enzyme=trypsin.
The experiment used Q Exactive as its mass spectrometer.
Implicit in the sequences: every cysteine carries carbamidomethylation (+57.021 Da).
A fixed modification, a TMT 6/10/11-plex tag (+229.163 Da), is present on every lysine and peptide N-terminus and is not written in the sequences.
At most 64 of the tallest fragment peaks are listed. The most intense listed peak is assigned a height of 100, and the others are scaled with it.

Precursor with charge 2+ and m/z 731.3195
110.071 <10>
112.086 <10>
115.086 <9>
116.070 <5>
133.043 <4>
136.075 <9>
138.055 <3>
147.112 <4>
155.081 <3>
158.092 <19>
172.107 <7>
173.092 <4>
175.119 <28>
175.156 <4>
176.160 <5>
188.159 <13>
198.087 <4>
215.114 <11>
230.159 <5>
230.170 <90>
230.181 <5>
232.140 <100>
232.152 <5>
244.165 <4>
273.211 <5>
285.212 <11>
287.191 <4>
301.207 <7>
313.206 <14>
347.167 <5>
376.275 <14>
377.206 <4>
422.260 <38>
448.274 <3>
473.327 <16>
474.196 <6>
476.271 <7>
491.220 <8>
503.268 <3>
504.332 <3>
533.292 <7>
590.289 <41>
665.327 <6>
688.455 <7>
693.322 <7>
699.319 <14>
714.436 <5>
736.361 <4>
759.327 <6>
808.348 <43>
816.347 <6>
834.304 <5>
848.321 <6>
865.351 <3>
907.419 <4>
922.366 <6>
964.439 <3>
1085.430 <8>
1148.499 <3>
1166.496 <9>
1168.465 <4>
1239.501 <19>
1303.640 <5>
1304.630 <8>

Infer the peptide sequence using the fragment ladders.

From precursor m/z 731.3195 and charge 2+, the neutral mass comes to 1460.624 Da.

y ladder, starting at 19.018 for water plus a proton, read from the C-terminus:
y1 175.119: +156.101 = R
y2 232.140: +57.021 = G
y3 347.167: +115.027 = D
y5 491.220: +144.053 = possibly G + S
y6 590.289: +99.069 = V
y8 865.351: +275.062 = possibly C(+57.02) + D
y9 922.366: +57.015 = G
y10 1085.430: +163.064 = Y
The whole peptide (MH+) lies 376.20 above the last y ion, matching M(+15.99) with the terminal +229.16

Partial sequence: M(ox)YG<275.062>V<144.053>DGR.

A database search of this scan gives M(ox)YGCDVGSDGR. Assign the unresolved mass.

C(cam)D accounts for the 275.062 gap (calc. 275.058).
GS accounts for the 144.053 gap (calc. 144.053).
Its calculated mass is 1460.623 Da, and the precursor gives 1460.624.

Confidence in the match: very high, 99%
Interpreted peaks: y1 at 175.12; y2 at 232.14; y3 at 347.17; y5 at 491.22; y6 at 590.29; y8 at 865.35; y9 at 922.37; y10 at 1085.43; b1 at 377.21; y1-17 at 158.09; y2-17 at 215.11; y5-17 at 474.20; y8-17 at 848.32; b2-64 at 476.27; b3-64 at 533.29; b4-64 at 693.32; b5-64 at 808.35; b6-64 at 907.42; b7-64 at 964.44; b9-64 at 1166.50; p-64(2+) at 699.32; imm R-17 at 112.09; imm C(cam) at 133.04; imm Y at 136.08; cleaved tag at 230.17